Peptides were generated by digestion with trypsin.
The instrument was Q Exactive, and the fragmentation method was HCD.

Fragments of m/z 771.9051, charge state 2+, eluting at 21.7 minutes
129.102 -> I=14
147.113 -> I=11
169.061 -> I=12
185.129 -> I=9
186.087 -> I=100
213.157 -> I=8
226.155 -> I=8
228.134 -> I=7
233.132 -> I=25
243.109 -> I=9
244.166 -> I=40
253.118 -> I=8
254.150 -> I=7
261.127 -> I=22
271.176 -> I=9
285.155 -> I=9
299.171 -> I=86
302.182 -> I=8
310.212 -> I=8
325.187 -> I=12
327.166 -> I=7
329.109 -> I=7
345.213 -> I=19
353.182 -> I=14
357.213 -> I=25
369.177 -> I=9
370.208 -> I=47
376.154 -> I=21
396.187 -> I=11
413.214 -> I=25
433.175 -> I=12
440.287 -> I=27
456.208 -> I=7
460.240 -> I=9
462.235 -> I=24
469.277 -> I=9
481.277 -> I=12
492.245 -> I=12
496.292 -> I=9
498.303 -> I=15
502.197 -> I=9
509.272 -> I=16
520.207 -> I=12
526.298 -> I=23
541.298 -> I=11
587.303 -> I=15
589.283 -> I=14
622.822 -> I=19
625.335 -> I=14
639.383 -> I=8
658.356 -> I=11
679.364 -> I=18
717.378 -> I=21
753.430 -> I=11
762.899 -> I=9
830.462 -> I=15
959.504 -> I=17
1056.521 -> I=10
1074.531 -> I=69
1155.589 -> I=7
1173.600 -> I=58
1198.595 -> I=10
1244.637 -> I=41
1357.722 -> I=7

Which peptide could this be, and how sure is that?
ANLAVDEIKEDTPK
Estimated probability: 99%
Alternative assignments: -

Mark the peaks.
129.102 y(1)-H2O, 147.113 y(1), 169.061 b(2)-NH3, 185.129 internal LA, 186.087 b(2), 226.155 y(2)-H2O, 228.134 internal NL, 244.166 y(2), 271.176 a(3), 299.171 b(3), 345.213 y(3), 353.182 b(4)-NH3, 370.208 b(4), 460.240 y(4), 469.277 b(5), 587.303 y(10)++, 589.283 y(5), 622.822 y(11)++, 679.364 y(12)++, 717.378 y(6), 762.899 precursor-H2O++, 830.462 y(7), 959.504 y(8), 1056.521 y(9)-H2O, 1074.531 y(9), 1155.589 y(10)-H2O, 1173.600 y(10), 1198.595 b(11), 1244.637 y(11), 1357.722 y(12)

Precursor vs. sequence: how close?
Referenced to the computed m/z of 771.9041, the error is +1.3 ppm.